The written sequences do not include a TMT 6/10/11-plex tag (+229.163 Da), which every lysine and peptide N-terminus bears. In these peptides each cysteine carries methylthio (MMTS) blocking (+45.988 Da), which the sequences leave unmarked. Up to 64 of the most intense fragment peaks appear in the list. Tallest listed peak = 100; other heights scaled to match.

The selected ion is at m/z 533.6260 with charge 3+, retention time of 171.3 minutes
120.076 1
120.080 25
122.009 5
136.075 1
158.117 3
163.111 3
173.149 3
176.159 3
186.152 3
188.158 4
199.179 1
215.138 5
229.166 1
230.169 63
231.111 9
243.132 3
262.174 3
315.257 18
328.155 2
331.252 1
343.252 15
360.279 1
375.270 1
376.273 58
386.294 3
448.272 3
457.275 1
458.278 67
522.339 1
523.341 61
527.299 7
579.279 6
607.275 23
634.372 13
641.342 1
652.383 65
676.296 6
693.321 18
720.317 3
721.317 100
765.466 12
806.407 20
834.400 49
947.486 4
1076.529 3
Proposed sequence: IDCNLLEFK 99%
Precursor mass error: -3.2 ppm
Backbone bonds with an ion: 8 of 8
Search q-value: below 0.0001
Measured neutral mass: 1597.856 Da
Identified fragments: 120.08: immonium F, 215.14: int LE-CO, 230.17: whole tag, 243.13: int LE, 262.17: y2++, 315.26: a1, 343.25: b1, 376.27: y1, 458.28: b2, 523.34: y2, 579.28: a3, 607.28: b3, 634.37: y3-H2O, 652.38: y3, 693.32: a4, 721.32: b4, 765.47: y4, 806.41: a5, 834.40: b5, 947.49: b6, 1076.53: b7

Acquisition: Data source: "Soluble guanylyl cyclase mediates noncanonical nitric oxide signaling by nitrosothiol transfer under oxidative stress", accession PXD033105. The study covers Mus musculus and Rattus norvegicus. Proteins were proteolysed with trypsin. Tandem mass spectra were obtained on Q Exactive HF.